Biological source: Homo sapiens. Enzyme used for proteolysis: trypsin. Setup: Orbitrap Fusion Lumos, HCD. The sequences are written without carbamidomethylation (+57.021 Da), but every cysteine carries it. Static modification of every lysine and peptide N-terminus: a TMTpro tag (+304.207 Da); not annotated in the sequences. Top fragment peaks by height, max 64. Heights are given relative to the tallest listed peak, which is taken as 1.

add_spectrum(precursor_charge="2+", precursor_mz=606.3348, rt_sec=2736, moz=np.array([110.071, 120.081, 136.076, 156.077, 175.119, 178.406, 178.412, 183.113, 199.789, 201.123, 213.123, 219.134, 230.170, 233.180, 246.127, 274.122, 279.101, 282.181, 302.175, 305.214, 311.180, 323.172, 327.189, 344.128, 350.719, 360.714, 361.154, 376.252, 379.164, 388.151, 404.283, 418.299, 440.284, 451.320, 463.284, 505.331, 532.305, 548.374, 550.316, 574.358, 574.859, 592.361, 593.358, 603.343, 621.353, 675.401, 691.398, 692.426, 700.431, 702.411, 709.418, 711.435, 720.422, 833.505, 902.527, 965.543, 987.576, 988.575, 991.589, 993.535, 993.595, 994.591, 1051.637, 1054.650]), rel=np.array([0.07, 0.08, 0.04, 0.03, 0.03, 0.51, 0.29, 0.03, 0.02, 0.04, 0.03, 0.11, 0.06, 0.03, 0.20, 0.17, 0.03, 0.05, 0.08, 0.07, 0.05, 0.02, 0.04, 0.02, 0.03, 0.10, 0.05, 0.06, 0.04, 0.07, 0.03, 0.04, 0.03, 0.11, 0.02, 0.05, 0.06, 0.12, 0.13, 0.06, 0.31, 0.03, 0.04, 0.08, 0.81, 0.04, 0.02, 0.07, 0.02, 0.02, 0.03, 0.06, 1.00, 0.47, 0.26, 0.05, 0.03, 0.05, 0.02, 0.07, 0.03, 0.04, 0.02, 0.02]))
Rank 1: ASSAVLCLS
Match confidence: 99%
Modified residues: only the fixed ones
Chemical formula: C45[13C]7H91N11[15N]2O17S
Error: -0.1 ppm
Intensity explained: 53%
Source protein: F-box/WD repeat-containing protein 9 (FBXW9, Q5XUX1)
Protein's organism: Homo sapiens
Neutral mass: 1210.655 Da
Labelled peaks:
720.422 → b5
621.353 → b4
833.505 → b6
246.127 → int(LC-CO)
274.122 → int(LC)
550.316 → b3
219.134 → y2
603.343 → b4-H2O
305.214 → tag ion
993.535 → b7
692.426 → a5
376.252 → b1
532.305 → b3-H2O
361.154 → y3-H2O
965.543 → a7
379.164 → y3
201.123 → y2-H2O
593.358 → a4
463.284 → b2
702.411 → b5-H2O